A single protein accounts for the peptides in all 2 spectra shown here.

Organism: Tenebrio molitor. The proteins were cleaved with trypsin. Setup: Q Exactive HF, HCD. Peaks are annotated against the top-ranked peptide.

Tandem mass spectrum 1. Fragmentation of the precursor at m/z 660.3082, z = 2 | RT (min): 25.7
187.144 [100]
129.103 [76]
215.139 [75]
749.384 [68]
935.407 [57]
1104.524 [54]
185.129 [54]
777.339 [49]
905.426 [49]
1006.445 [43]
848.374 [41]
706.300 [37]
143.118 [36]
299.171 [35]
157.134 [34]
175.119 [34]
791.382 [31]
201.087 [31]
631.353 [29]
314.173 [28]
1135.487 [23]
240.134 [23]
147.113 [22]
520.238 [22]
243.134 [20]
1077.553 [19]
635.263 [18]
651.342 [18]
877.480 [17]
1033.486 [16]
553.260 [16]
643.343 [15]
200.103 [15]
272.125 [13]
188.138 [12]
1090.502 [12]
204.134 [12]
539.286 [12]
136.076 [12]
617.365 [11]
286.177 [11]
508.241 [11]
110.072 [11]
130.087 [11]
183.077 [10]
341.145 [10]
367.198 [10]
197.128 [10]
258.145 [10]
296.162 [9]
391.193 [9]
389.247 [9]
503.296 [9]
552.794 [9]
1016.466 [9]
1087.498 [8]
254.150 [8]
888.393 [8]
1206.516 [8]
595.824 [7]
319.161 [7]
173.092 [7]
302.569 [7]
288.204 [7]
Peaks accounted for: 157.13 = a2 | 175.12 = y1 | 185.13 = b2 | 272.13 = AEA internal | 286.18 = a3 | 296.16 = b3-H2O | 314.17 = b3 | 367.20 = b4-H2O | 391.19 = y3 | 520.24 = y4 | 635.26 = y5 | 706.30 = y6 | 777.34 = y7 | 848.37 = y8 | 935.41 = y9 | 1006.45 = y10 | 1135.49 = y11 | 1206.52 = y12
Best hit: LAEASAAADESER
Estimated probability: 99%
Another precursor seems to contribute: TIAQNC[Carbamidomethyl]GANTIR, charge 2, m/z 659.83; its peaks: 215.14 = b2 | 288.20 = y2 | 503.30 = y4 | 631.35 = y6 | 791.38 = y7 | 905.43 = y8 | 1033.49 = y9 | 1104.52 = y10

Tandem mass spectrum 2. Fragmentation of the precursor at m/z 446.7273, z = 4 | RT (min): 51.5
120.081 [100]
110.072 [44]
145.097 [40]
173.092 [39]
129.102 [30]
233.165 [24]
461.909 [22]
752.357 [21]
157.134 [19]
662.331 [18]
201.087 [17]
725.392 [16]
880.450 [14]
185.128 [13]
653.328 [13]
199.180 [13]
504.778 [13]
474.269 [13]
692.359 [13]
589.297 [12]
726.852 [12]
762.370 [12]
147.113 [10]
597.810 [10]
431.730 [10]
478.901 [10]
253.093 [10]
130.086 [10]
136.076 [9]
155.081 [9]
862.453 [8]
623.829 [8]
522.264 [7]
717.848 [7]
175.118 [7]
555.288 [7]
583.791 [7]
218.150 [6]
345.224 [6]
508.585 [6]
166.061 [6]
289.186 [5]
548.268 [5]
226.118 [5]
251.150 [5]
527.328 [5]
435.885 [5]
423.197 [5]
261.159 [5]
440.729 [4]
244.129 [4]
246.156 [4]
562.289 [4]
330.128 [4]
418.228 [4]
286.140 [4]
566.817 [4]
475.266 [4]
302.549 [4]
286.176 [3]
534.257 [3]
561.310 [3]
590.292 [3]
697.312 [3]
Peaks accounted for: 120.08 = immonium F | 136.08 = immonium Y | 157.13 = LA-CO internal | 173.09 = AE-CO internal | 175.12 = y1 | 185.13 = LA internal | 201.09 = AE internal | 233.17 = a2 | 244.13 = DK internal | 246.16 = y2 | 261.16 = b2 | 330.13 = AEE internal | 345.22 = y3 | 431.73 = y7-H2O++ | 440.73 = y7++ | 474.27 = y4 | 504.78 = y8++ | 508.59 = y13+++ | 562.29 = y9++ | 589.30 = y5 | 597.81 = y10++ | 653.33 = y11-H2O++ | 662.33 = y11++ | 717.85 = y12-H2O++ | 726.85 = y12++ | 752.36 = y6 | 762.37 = y13++ | 862.45 = y7-H2O | 880.45 = y7
Best hit: FLAEEADKKYDEVAR
Estimated probability: 99%

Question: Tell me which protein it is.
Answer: Tropomyosin (GEV33_004513, A0A8J6HQ45).

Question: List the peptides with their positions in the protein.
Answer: LAEASAAADESER (528-540), FLAEEADKKYDEVAR (626-640).

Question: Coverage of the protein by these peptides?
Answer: Covered: 28 of 719 residues = 4%.